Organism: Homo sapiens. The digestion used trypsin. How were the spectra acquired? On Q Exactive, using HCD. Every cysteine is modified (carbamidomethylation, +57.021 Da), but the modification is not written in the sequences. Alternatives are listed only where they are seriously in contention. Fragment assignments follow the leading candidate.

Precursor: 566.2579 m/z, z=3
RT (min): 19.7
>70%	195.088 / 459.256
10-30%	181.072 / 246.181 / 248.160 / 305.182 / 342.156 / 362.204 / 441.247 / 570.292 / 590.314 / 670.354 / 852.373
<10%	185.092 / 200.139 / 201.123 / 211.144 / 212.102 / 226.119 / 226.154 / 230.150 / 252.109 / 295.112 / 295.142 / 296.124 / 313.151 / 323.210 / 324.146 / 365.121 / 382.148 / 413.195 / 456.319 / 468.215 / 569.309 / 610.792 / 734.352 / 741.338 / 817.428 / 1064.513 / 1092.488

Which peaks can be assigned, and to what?
248.16 -> y2, 305.18 -> y3, 362.20 -> y4, 459.26 -> y5, 734.35 -> y7, 195.09 -> b2, 342.16 -> b3, 413.20 -> b4, 230.15 -> y2-H2O, 441.25 -> y5-H2O, 569.31 -> y6-H2O, 570.29 -> y6-NH3, 670.35 -> y7-CH4SO, 324.15 -> b3-H2O, 200.14 -> internal AK, 212.10 -> internal PGG, 226.12 -> internal QP, 295.11 -> internal FM(ox), 313.15 -> internal PGGT

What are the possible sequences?
GHFAKDCFM(ox)QPGGTK (0.99)